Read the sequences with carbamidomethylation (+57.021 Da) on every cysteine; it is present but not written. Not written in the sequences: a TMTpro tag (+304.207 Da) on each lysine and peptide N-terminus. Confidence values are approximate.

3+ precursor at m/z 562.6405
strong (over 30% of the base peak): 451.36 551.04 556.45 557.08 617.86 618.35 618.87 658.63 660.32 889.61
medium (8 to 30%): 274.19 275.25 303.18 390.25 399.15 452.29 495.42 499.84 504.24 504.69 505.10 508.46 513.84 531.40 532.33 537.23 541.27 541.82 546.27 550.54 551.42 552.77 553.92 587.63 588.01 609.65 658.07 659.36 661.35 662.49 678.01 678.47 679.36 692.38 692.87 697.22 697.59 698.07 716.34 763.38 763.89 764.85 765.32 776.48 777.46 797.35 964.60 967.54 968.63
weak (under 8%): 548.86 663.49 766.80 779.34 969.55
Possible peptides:
1) ILMNLHNNEAGR (99%)
Modified residues: only the fixed ones
Chemical formula: C65[13C]7H121N21[15N]2O21S
Calculated mass: 1684.9004 Da
Precursor error: -0.4 ppm
Explained intensity: 26%
Organism: Homo sapiens
Peak assignments:
557.08 → precursor-H2O^3
660.32 → y6
889.61 → b5
776.48 → b4
797.35 → y7
399.15 → y7^2
513.84 → b6^2
546.27 → y5
303.18 → y3
692.38 → b9^2
777.46 → b4 isotope
390.25 → a1 or y7-H2O^2
531.40 → b2
661.35 → y6 isotope
779.34 → y7-H2O

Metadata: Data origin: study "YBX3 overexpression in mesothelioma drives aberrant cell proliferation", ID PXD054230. The sample was sourced from Homo sapiens. Recorded for this sample: material: cultured cells; mixed conditions: mesothelioma patient-derived cell lines 7T, 8T, 13T and healthy primary control cells. The proteins had been digested by trypsin. Instrument = Orbitrap Fusion Lumos; fragmentation = CID. Fragment m/z values are accurate only to about 0.5.